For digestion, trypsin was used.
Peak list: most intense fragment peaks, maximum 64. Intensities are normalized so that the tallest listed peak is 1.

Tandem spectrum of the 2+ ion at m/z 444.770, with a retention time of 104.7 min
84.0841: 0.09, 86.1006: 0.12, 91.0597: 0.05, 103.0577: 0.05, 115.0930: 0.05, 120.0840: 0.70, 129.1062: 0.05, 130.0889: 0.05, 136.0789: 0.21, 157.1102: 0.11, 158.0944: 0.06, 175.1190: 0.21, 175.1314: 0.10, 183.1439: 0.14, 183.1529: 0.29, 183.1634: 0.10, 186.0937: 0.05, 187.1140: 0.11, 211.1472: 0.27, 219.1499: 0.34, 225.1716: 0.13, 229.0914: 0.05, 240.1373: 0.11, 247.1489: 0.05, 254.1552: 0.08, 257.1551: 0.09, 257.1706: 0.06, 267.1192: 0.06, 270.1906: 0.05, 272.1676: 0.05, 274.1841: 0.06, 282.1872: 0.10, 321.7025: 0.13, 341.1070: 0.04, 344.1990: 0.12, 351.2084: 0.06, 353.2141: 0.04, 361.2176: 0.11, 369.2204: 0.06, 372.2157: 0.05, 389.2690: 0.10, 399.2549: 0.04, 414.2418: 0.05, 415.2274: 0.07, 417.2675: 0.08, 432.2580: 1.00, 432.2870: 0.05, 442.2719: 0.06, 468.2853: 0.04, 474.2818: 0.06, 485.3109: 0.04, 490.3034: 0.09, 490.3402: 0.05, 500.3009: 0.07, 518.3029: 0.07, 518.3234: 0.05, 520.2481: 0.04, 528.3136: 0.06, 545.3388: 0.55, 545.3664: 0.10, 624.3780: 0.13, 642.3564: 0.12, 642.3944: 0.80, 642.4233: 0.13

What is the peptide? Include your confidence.
FVPLASVR
ID confidence: very high

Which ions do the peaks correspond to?
157.1102 = y(1)-H2O; 158.0944 = y(1)-NH3; 175.1190 = y(1); 219.1499 = a(2); 247.1489 = b(2); 274.1841 = y(2); 321.7025 = y(6)++; 344.1990 = b(3); 361.2176 = y(3); 414.2418 = y(4)-H2O; 415.2274 = y(4)-NH3; 432.2580 = y(4); 468.2853 = int PLASV; 528.3136 = b(5); 545.3388 = y(5); 624.3780 = y(6)-H2O; 642.3944 = y(6)

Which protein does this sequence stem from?
Aspartate-semialdehyde dehydrogenase (asd, A0AB36S3L8, Helicobacter pylori), residues 33 to 40.

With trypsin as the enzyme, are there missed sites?
The peptide contains none.